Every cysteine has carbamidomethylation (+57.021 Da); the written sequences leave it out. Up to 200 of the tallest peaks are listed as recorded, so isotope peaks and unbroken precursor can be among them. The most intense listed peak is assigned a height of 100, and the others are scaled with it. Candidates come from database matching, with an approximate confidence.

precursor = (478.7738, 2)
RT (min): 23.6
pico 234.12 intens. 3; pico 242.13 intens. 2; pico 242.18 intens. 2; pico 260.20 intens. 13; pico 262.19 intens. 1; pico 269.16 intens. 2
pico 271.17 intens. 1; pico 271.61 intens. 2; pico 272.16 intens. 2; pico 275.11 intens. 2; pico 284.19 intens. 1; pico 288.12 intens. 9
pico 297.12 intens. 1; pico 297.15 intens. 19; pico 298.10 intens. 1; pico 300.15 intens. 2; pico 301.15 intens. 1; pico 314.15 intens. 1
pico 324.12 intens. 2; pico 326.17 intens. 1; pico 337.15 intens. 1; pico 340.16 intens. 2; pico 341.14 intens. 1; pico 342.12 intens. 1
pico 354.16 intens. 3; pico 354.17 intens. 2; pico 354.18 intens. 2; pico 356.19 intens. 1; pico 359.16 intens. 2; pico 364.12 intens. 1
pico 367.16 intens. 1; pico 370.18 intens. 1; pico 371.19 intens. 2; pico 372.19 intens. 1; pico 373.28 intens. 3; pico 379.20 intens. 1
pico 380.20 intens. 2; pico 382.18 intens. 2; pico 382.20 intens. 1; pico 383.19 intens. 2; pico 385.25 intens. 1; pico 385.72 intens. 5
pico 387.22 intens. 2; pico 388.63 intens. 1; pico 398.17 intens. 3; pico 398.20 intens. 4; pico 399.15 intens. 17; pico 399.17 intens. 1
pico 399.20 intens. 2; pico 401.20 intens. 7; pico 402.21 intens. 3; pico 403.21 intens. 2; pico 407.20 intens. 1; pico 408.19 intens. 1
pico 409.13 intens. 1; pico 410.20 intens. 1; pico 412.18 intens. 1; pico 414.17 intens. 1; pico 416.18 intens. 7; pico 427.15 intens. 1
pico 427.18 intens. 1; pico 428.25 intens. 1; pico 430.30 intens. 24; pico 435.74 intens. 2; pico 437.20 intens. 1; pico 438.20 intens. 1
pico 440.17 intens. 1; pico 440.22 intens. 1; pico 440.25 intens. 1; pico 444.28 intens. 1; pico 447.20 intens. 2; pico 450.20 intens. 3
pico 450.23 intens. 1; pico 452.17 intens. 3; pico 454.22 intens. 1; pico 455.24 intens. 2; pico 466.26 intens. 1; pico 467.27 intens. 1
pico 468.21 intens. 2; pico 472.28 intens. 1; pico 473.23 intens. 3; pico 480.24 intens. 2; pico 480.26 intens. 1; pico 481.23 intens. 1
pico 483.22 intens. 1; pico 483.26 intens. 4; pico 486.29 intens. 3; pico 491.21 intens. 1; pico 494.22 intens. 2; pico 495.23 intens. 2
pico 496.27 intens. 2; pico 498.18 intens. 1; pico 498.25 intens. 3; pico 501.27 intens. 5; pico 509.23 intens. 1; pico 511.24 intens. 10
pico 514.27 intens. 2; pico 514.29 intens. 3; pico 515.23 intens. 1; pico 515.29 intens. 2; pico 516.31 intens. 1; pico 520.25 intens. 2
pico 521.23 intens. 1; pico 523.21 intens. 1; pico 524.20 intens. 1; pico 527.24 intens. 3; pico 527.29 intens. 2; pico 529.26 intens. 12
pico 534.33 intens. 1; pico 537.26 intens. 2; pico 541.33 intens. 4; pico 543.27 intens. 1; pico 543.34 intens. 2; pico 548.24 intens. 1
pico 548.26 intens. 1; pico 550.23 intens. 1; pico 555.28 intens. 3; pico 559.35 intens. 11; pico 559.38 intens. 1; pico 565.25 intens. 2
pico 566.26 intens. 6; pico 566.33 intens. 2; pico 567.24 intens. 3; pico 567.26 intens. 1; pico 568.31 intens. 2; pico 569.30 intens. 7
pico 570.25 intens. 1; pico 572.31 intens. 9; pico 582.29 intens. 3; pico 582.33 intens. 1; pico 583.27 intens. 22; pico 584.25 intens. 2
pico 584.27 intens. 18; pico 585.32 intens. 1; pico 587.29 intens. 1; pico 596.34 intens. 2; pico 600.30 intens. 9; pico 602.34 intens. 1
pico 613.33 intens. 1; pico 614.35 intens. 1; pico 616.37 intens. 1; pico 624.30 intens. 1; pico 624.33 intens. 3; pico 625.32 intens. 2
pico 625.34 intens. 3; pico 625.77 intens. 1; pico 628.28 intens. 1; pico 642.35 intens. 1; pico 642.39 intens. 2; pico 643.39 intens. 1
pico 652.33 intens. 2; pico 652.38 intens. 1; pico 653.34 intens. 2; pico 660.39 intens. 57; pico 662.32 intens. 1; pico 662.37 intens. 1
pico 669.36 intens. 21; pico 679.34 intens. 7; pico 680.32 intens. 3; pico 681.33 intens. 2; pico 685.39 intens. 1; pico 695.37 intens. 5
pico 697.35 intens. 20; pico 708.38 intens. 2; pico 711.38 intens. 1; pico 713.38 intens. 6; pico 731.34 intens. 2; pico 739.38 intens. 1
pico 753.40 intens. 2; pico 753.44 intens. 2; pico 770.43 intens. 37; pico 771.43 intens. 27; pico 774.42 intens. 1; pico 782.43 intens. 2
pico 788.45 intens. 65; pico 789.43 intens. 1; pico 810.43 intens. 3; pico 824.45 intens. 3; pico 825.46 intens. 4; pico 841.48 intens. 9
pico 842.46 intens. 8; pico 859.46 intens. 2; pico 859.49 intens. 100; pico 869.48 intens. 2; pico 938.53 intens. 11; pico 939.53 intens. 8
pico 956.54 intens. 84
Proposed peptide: PAQTEGLLK
Estimated probability: 0.99
Elemental formula: C42H73N11O14 | Precursor mass error: -0.8 ppm | Protein: Alanine dehydrogenase (CCNA_03689, A0A0H3CC84) | Location: 101-109 | Precursor neutral mass: 955.533 Da | Specificity: one end was not made by the enzyme
Interpreted peaks:
| m/z | ion |
|---|---|
| 260.20 | y(2) |
| 269.16 | a(3) |
| 271.17 | y(5)-H2O^2 |
| 288.12 | internal TEG |
| 297.15 | b(3) |
| 301.15 | internal AQT |
| 341.14 | internal QTE-H2O |
| 359.16 | internal QTE |
| 373.28 | y(3) |
| 385.72 | y(7)-H2O^2 |
| 398.20 | b(4) |
| 401.20 | internal TEGL |
| 402.21 | internal TEGL iso1 |
| 403.21 | internal TEGL iso2 |
| 416.18 | internal QTEG |
| 430.30 | y(4) |
| 509.23 | b(5)-H2O |
| 527.24 | b(5) |
| 541.33 | y(5)-H2O |
| 559.35 | y(5) |
| 566.26 | b(6)-H2O |
| 567.24 | b(6)-NH3 |
| 567.26 | b(6)-H2O iso1 |
| 660.39 | y(6) |
| 669.36 | a(7) |
| 679.34 | b(7)-H2O |
| 680.32 | b(7)-NH3 |
| 681.33 | b(7)-NH3 iso1 |
| 697.35 | b(7) |
| 770.43 | y(7)-H2O |
| 771.43 | y(7)-H2O iso1 |
| 788.45 | y(7) |
| 810.43 | b(8) |
| 841.48 | y(8)-H2O |
| 842.46 | y(8)-NH3 |
| 859.49 | y(8) |
| 956.54 | prec |

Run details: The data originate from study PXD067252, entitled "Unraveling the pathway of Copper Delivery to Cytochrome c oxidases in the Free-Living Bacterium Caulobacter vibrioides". Species of origin: Caulobacter vibrioides NA1000. Experimental condition: strain: NA1000; material: whole cells. Cleavage enzyme: trypsin. Mass spectrometer used: timsTOF Pro.